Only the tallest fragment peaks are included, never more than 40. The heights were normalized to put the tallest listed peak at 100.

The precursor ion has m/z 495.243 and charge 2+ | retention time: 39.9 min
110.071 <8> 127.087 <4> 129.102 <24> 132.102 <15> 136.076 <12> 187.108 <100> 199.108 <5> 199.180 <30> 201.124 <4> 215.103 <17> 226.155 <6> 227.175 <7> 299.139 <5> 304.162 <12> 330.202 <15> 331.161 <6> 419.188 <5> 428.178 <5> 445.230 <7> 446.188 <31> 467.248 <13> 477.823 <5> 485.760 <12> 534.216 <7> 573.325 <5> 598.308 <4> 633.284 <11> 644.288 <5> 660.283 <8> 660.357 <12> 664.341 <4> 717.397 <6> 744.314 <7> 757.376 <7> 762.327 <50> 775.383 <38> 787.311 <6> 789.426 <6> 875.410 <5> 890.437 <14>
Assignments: 132.102: y1; 187.108: a2; 199.108: internal PT; 215.103: b2; 330.202: y3; 331.161: internal DSK; 445.230: y4; 446.188: internal DSKD; 573.325: y5; 660.283: b6; 660.357: y6; 757.376: y7-H2O; 775.383: y7
Likeliest peptide: DVDSKDPTL
Assignment confidence: almost certain
PTMs: none
Monoisotopic mass: 988.4713 Da
Bonds covered: 6 of 8
Protein: eEF1A lysine and N-terminal methyltransferase (METTL13, Q8N6R0)
Location: 575-583

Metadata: Material from Homo sapiens was analysed. Experimental condition: extract: HLA-I bound peptides (immunoprecipitation). Take into account that no protease digestion was applied to these peptides. Instrument: Orbitrap Fusion Lumos, HCD.